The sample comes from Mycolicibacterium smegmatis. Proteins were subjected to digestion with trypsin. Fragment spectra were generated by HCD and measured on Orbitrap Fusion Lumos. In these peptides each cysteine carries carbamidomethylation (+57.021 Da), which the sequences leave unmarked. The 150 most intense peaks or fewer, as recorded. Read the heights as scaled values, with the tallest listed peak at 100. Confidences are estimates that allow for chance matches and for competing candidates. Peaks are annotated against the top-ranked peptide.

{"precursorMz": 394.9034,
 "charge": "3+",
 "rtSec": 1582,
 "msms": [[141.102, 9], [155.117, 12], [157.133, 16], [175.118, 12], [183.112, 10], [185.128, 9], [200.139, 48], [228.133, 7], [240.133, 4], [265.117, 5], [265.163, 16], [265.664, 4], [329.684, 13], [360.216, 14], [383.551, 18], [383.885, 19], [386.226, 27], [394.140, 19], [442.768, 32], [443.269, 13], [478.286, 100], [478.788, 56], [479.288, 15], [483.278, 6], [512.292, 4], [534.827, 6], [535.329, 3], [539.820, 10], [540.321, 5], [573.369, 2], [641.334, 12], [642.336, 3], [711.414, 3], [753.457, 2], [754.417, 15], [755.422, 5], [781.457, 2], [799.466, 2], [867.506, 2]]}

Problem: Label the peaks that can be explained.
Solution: 157.133 = internal IA-CO | 175.118 = y1 | 185.128 = internal IA | 200.139 = a2 | 228.133 = b2 | 265.163 = y4 2+ | 265.664 = y4 2+ 13C | 329.684 = y5 2+ | 386.226 = y6 2+ | 442.768 = y7 2+ | 443.269 = y7 2+ 13C | 478.286 = y8 2+ | 478.788 = y8 2+ 13C | 479.288 = y8 2+ 13C2 | 512.292 = y4-NH3 | 534.827 = y9 2+ | 535.329 = y9 2+ 13C | 641.334 = y5-NH3 | 642.336 = y5-NH3 13C | 754.417 = y6-NH3 | 755.422 = y6-NH3 13C | 867.506 = y7-NH3

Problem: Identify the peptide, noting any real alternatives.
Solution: NIALLERPTR (secure, 99%)

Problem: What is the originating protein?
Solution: ABC transporter ATP-binding protein (MSMEG_3056, A0QWT4), residues 48 to 57 (other genes whose proteins hold it: 1).

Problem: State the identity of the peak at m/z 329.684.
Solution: The m/z 329.684 peak is y5 2+, meaning the last 5 residues (ERPTR), charge 2+.

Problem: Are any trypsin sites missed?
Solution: None present.

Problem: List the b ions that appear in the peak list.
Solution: b2.